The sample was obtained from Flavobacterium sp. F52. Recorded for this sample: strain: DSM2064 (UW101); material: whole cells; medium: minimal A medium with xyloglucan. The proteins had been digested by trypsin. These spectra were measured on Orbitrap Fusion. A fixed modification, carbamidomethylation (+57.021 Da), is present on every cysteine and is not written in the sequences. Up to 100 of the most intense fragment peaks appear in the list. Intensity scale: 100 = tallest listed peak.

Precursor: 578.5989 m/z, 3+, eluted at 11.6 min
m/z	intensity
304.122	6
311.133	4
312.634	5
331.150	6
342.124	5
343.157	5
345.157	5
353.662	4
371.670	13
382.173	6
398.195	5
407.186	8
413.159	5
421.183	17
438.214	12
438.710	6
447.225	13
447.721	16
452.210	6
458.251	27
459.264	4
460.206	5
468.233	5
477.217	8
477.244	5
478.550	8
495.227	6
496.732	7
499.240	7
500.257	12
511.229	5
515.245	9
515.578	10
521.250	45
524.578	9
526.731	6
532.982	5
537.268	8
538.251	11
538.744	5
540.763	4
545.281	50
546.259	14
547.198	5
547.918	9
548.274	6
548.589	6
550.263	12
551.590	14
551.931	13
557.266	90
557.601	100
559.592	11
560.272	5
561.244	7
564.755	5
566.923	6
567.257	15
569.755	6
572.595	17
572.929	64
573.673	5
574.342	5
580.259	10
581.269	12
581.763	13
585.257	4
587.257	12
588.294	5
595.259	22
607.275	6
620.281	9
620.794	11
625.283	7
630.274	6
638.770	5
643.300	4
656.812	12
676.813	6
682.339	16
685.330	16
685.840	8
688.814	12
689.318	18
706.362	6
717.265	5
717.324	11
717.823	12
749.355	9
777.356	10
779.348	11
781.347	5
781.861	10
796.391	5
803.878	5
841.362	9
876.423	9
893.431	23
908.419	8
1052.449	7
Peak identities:
458.25: y3 +PWR
545.28: y4 +S
682.34: y5 +H
796.39: y6 +N
893.43: y7 +P
447.23: y7++
620.28: y10++ +M(+15.99)QA
688.81: y11++ +H
717.32: y12++ +G
478.55: y12+++
521.25: y13+++ +K
559.59: y14+++ +D
495.23: b5
841.36: b8 +M(+15.99)QA
421.18: b8++
1052.45: b10 +PN
526.73: b10++
595.26: b11++ +H
638.77: b12++ +S
779.35: y6-NH3
876.42: y7-NH3
438.21: y7-H2O++
438.71: y7-NH3++
538.25: y9-NH3++
656.81: y11-CH4SO++
685.33: y12-CH4SO++
477.22: b5-H2O
312.63: b6-H2O++
777.36: b8-CH4SO
630.27: b12-NH3++
557.27: precursor-CH4SO+++
572.60: precursor-H2O+++
572.93: precursor-NH3+++
342.12: internal GHM(+15.99)
413.16: internal HM(+15.99)Q
557.60: precursor-CH4SO+++ M+1
689.32: y11++ M+1
717.82: y12++ M+1
Suggested sequence: GDKGHM(+15.99)QAPNHSPWR, 99%
Mods: oxidation on M6
Molecular formula: C73H108N26O22S
Theoretical neutral mass: 1732.7852 Da
Intensity explained: 61%
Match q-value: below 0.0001
Observed mass: 1732.775 Da
Order not shown by the fragments: M6-A8, P13-R15